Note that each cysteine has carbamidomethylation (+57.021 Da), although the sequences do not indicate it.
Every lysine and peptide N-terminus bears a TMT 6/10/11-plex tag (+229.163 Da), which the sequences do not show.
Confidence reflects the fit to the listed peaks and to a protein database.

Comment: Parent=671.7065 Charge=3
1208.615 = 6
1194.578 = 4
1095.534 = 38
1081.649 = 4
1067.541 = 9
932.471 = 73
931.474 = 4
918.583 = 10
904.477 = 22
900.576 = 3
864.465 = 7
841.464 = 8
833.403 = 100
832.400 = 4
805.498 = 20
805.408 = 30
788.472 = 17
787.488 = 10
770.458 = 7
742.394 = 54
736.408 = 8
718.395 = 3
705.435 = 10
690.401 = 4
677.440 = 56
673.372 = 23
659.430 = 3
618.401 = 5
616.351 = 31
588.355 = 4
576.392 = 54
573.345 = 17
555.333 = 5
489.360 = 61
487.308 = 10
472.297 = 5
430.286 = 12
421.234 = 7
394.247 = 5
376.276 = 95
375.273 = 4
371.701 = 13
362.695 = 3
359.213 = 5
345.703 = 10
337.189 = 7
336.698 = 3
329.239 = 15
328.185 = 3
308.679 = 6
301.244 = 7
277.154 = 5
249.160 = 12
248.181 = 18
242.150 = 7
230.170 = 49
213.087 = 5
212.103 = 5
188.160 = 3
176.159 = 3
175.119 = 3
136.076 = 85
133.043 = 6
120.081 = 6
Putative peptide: VTGEGCVYLQTSLK (99%)
Modified residues: only the fixed ones
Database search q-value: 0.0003
Measured neutral mass: 2012.098 Da
Annotated peaks: imm(C(cam)) at 133.04; imm(Y) at 136.08; whole tag at 230.17; internal-LQ at 242.15; internal-YL-CO at 249.16; internal-YL at 277.15; a1 at 301.24; b1 at 329.24; y1 at 376.28; y5-H2O^2+ at 394.25; b2 at 430.29; b3 at 487.31; y2 at 489.36; y3 at 576.39; a4 at 588.36; b4 at 616.35; y4-H2O at 659.43; b5 at 673.37; y4 at 677.44; y5-H2O at 787.49; y5-NH3 at 788.47; a6 at 805.41; y5 at 805.50; b6 at 833.40; y6-H2O at 900.58; a7 at 904.48; y6 at 918.58; b7 at 932.47; a8 at 1067.54; y7 at 1081.65; b8 at 1095.53; b9 at 1208.62

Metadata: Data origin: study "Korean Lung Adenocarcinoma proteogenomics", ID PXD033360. The sample analysed here came from Homo sapiens. Recorded for this sample: material: lung tissue; clinical group: never-smoker lung adenocarcinoma without EGFR or ALK alteration; extract: tryptic peptides, high-pH reversed-phase fraction, global proteome; fraction: 6. The proteins had been digested by trypsin. MS/MS on Q Exactive, fragmentation by HCD.